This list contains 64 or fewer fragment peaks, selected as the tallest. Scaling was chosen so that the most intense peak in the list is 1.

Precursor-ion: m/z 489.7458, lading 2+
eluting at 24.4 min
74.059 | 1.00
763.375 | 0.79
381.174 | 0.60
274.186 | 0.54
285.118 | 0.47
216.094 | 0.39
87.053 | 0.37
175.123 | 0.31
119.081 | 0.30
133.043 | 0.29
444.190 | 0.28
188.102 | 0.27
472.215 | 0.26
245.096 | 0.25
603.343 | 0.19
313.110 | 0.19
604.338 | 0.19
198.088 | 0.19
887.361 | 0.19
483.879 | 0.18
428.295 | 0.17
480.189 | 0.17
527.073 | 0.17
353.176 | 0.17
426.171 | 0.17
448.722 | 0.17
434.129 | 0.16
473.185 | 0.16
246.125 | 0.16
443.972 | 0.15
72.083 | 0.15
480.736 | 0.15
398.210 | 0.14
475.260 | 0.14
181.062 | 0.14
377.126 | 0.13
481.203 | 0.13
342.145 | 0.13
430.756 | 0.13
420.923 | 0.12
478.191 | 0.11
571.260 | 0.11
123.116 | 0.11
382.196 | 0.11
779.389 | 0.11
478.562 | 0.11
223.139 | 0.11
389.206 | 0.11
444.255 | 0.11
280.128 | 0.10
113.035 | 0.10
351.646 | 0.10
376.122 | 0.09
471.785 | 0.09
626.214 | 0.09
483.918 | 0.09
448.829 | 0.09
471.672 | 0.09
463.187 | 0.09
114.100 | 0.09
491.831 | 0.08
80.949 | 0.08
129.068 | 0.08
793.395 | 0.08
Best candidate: TNC[Carbamidomethyl]ITDVR (0.75)
Matched peaks:
a1 74.06
y6 763.38
y2 274.19
b2 216.09
imm. C(cam) 133.04
a2 188.10
y5 603.34
b2-H2O 198.09
imm. V 72.08
precursor-H2O^2+ 480.74
y6^2+ 382.20
y3 389.21
b3 376.12

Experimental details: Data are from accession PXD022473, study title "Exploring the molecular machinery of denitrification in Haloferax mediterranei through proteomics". The material is from Haloferax mediterranei ATCC 33500. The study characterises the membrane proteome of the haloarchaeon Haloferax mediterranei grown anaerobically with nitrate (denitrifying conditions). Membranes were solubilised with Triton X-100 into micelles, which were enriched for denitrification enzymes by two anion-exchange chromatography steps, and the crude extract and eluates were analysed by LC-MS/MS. Recorded for this sample: strain: R-4 (ATCC 33500); material: membrane fraction (detergent micelles); genotype: wild type; treatment: anaerobic with 50 mM nitrate (denitrifying); time: 6 days anaerobic incubation; medium: 20% salt water with 0.5% yeast extract; extract: Triton X-100 solubilised membrane proteins; method: reversed-phase peptide LC, positive ESI QTOF, Auto MS/MS. Digestion enzyme: trypsin. Peptides were fragmented with CID.